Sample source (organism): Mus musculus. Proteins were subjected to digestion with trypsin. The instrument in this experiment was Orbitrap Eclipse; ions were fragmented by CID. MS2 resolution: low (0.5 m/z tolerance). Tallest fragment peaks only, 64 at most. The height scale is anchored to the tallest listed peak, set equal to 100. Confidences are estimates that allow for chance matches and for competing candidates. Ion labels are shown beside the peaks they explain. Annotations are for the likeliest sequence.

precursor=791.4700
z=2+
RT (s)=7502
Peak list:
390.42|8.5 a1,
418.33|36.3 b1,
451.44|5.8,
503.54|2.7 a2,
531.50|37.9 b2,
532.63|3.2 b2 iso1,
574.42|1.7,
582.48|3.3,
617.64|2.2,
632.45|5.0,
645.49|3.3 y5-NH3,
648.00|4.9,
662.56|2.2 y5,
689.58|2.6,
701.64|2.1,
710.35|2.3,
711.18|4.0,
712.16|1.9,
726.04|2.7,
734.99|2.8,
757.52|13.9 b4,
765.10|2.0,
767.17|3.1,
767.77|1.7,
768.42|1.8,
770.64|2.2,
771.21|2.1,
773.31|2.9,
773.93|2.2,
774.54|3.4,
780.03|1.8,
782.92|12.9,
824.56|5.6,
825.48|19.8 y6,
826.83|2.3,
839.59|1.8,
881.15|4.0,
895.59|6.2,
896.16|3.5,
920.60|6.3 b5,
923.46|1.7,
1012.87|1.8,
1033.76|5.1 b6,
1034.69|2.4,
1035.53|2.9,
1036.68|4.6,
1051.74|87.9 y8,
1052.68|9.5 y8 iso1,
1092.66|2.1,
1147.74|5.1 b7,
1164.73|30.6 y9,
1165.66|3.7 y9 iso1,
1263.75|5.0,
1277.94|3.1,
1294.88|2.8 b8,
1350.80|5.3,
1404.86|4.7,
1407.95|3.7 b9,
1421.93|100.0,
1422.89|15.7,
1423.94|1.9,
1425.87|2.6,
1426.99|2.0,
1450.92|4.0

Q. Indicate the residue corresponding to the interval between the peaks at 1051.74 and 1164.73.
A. The peaks are 112.99 apart, matching leucine or isoleucine (L/I) with residue mass 113.08.

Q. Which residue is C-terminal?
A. R, arginine.

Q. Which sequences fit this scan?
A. [+304.2071]-LIPEYLNFIR
Assignment confidence: 99%
Other possibilities: none

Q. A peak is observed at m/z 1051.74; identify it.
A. m/z 1051.74 is assigned as y8, that is, the last 8 residues (PEYLNFIR), charge 1+.

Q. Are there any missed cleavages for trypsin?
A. Zero missed sites.

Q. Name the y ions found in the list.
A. y5, y6, y8 and y9.